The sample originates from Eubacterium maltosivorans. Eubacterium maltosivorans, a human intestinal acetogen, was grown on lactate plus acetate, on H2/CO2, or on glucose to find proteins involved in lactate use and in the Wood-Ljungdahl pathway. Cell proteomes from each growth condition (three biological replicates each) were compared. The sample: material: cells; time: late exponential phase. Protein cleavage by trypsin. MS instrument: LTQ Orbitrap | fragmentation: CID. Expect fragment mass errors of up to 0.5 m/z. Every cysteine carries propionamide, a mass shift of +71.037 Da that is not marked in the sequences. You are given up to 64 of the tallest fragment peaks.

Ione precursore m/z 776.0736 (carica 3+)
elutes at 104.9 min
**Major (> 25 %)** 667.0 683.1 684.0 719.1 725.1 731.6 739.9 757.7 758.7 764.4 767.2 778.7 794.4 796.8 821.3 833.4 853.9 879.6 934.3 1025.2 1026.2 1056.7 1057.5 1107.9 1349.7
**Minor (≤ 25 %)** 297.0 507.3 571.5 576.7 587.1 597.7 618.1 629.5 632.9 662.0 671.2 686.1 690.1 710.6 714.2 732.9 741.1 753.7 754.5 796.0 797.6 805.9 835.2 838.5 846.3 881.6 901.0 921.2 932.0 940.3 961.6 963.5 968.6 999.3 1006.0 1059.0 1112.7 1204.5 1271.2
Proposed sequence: ITDIQYIDRGYEKLESNIR
Match probability: 0.99
Mods: none
Theoretical neutral mass: 2325.1965 Da
Explained intensity: 20%
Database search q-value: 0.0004
Organism: Eubacterium maltosivorans
Precursor neutral mass: 2325.199 Da
Residues the ladder does not order: I1-T2, I4-Q5, I7-D8, R9-G10, Y11-K13, L14-S16, N17-R19
Peaks accounted for: 731.6 = y6, 576.7 = y9²⁺, 683.1 = y11²⁺, 796.8 = y13²⁺, 999.3 = y16²⁺, 1056.7 = y17²⁺, 571.5 = b5, 963.5 = b16²⁺